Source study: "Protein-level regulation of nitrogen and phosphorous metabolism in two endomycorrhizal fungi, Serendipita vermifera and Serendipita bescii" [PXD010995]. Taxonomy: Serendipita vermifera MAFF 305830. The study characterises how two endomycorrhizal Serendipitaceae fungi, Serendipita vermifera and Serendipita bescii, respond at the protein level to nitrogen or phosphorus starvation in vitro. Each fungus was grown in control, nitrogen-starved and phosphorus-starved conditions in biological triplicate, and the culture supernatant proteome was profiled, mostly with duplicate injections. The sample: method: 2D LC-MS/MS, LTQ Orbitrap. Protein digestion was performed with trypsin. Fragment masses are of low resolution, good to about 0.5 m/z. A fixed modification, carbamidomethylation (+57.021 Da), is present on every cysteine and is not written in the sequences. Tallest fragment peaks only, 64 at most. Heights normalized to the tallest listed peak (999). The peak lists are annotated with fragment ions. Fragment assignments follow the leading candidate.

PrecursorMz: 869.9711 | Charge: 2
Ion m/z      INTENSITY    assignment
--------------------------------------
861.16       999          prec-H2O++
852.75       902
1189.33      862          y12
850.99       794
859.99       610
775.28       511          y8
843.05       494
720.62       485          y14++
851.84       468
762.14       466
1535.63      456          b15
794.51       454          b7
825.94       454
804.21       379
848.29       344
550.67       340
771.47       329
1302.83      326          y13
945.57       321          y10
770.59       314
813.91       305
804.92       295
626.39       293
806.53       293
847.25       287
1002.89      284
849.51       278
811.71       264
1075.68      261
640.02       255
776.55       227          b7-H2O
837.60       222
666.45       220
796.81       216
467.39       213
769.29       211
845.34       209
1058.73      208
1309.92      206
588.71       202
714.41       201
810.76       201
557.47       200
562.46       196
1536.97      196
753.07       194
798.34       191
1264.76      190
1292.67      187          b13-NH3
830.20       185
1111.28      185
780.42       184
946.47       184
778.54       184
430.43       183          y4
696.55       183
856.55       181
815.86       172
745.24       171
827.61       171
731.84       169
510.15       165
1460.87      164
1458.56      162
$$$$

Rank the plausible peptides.
1) VVTHLDEGINSGSLIGK (0.99)

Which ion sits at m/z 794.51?
The peak at m/z 794.51 is the ion b7, which here means the first 7 residues (VVTHLDE), charge 1+.

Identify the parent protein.
phosphoglucomutase (alpha-D-glucose-1,6-bisphosphate-dependent) (M408DRAFT_21063, A0A0C3BK44), residues 436 to 452.

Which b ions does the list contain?
b7 and b15.

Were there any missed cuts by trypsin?
Missed cleavages: none.